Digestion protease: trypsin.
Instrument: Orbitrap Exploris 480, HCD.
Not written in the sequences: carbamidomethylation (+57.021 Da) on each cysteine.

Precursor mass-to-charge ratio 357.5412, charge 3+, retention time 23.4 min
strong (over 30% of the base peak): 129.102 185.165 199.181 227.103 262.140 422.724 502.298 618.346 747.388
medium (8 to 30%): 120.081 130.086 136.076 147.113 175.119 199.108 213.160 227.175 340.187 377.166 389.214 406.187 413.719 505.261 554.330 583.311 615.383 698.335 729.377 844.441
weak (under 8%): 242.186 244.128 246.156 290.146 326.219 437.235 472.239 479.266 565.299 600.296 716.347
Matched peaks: 129.102: y1-H2O; 130.086: y1-NH3; 147.113: y1; 199.108: int. PE-CO; 199.181: a2; 227.103: int. PE; 227.175: b2; 242.186: int. LK; 244.128: y2-H2O; 262.140: y2; 340.187: int. LPE; 377.166: y3; 413.719: y7-H2O^2; 422.724: y7^2; 472.239: int. LKDD; 479.266: y8^2; 505.261: y4; 583.311: int. PELKD; 618.346: y5; 698.335: int. PELKDD; 729.377: y6-H2O; 747.388: y6; 844.441: y7
Putative peptide: ILPELKDDK
Assignment confidence: near certain, 99%
Not ruled out: -
PTMs: none | Elemental formula: C48H83N11O16 | Calculated monoisotopic mass: 1069.6019 Da | Cleavages seen: 8 of 8 | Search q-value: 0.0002 | Observed mass: 1069.602 Da